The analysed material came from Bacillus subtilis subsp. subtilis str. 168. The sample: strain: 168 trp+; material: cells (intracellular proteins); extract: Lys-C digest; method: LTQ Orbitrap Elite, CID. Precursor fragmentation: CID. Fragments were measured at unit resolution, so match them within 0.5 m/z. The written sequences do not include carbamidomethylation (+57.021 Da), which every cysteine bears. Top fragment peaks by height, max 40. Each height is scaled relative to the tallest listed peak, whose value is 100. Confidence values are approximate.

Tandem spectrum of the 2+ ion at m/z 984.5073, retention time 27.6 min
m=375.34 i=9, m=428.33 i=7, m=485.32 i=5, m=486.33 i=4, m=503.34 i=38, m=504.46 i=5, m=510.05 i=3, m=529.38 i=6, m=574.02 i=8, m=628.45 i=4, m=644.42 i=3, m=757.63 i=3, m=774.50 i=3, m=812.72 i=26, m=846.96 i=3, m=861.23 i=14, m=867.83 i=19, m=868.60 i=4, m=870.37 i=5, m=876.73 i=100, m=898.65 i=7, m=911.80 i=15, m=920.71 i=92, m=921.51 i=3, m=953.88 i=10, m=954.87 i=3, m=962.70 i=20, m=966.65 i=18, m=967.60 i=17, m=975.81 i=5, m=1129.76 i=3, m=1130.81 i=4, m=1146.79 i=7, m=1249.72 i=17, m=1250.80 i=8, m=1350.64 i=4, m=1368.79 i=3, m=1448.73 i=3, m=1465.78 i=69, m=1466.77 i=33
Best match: TDSLYIEGVSERDVRTK
Posterior probability: 90%
Mods: none
Molecular formula: C83H138N24O31
Matched intensity: 55%
Bonds covered: 6 of 16
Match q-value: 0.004
From protein: DNA-directed RNA polymerase subunit epsilon (rpoY, O31718)
Protein positions: 20-36
Protein's organism: Bacillus subtilis
Matched peaks:
m=375.34 i=9 n/a, m=428.33 i=7 n/a, m=485.32 i=5 y4-H2O, m=486.33 i=4 n/a, m=503.34 i=38 y4, m=504.46 i=5 y4 isotope, m=510.05 i=3 n/a, m=529.38 i=6 n/a, m=574.02 i=8 y10++, m=628.45 i=4 n/a, m=644.42 i=3 n/a, m=757.63 i=3 y6-NH3, m=774.50 i=3 y6, m=812.72 i=26 n/a, m=846.96 i=3 n/a, m=861.23 i=14 b15++ or b8-H2O, m=867.83 i=19 y15-H2O++, m=868.60 i=4 n/a, m=870.37 i=5 n/a, m=876.73 i=100 y15++, m=898.65 i=7 n/a, m=911.80 i=15 b16++, m=920.71 i=92 n/a, m=921.51 i=3 n/a, m=953.88 i=10 n/a, m=954.87 i=3 n/a, m=962.70 i=20 n/a, m=966.65 i=18 n/a, m=967.60 i=17 n/a, m=975.81 i=5 parent-H2O++, m=1129.76 i=3 y10-NH3, m=1130.81 i=4 n/a, m=1146.79 i=7 y10, m=1249.72 i=17 n/a, m=1250.80 i=8 n/a, m=1350.64 i=4 b12, m=1368.79 i=3 n/a, m=1448.73 i=3 b13-NH3, m=1465.78 i=69 b13, m=1466.77 i=33 b13 isotope